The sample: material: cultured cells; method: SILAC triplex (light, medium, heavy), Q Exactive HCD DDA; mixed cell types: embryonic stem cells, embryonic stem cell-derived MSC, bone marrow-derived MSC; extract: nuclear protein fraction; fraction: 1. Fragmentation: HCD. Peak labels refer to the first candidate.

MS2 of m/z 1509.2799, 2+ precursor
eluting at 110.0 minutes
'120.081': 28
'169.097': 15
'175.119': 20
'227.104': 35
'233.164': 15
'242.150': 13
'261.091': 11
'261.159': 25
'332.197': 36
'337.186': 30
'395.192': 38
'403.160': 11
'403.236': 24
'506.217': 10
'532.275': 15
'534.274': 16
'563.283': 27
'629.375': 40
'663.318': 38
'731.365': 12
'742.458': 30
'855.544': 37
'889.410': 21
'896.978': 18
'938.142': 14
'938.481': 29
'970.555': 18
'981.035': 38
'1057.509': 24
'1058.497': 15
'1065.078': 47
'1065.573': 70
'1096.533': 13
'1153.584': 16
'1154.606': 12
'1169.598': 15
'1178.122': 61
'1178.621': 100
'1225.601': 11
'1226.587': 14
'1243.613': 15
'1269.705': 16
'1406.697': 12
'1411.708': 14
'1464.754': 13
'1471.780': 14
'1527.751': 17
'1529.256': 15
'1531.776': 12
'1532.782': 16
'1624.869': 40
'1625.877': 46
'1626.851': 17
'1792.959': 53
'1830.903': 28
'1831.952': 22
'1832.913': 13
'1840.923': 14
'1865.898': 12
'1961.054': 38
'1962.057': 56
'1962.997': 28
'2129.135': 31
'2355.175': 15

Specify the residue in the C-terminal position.
Arginine (R)

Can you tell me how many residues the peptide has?
28 residues.

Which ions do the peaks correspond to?
y1 = 175.12, y6 = 629.38, y7 = 742.46, y8 = 855.54, y9 = 970.56, y14 = 1624.87, y16 = 1792.96, y16++ = 896.98, y18 = 1961.05, y18++ = 981.04, y20 = 2129.14, y20++ = 1065.08, y22++ = 1178.12, b2 = 261.16, b3 = 332.20, b4 = 403.24, b5 = 534.27, b6 = 663.32, b8 = 889.41, b10 = 1057.51, b12 = 1225.60, y22-NH3++ = 1169.60, a2 = 233.16, int(PA) = 169.10, int(EP) = 227.10, int(ME) = 261.09, int(PAPA) = 337.19, int(PEPA) = 395.19, int(PEPAPA) = 563.28, immonium F = 120.08, y20++ isotope = 1065.57, y22++ isotope = 1178.62, y14 isotope = 1625.88, y18 isotope = 1962.06

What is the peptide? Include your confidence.
1. FLAAMEPEPAPAPAPEEWLDILGNGLLR: 0.99